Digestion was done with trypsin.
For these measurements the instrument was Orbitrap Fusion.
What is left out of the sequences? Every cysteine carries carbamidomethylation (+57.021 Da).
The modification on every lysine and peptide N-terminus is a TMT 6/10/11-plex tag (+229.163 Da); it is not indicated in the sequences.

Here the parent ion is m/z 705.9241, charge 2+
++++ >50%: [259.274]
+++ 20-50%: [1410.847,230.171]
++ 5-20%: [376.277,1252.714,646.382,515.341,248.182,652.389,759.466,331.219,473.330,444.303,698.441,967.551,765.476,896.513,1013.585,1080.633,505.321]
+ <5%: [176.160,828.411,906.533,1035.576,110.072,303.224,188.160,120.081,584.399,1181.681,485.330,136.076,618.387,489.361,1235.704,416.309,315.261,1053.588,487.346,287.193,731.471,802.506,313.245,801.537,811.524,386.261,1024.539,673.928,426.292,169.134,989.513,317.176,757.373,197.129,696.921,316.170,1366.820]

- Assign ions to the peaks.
  376.277	y1
505.321	y2
652.389	y3
765.476	y4
896.513	y5
967.551	y6
1080.633	y7
331.219	b1
444.303	b2
515.341	b3
646.382	b4
759.466	b5
906.533	b6
1035.576	b7
426.292	b2-H2O
303.224	a1
416.309	a2
487.346	a3
618.387	a4
731.471	a5
696.921	parent-H2O^2
1410.847	parent
316.170	int. LAM
120.081	immonium F
230.171	tag ion

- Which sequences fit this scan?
  TLAMIFEK (99%)

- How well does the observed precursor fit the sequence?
  Using the theoretical m/z of 705.9252, one obtains an error of -1.5 ppm.

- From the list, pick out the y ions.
  y1, y2, y3, y4, y5, y6 and y7.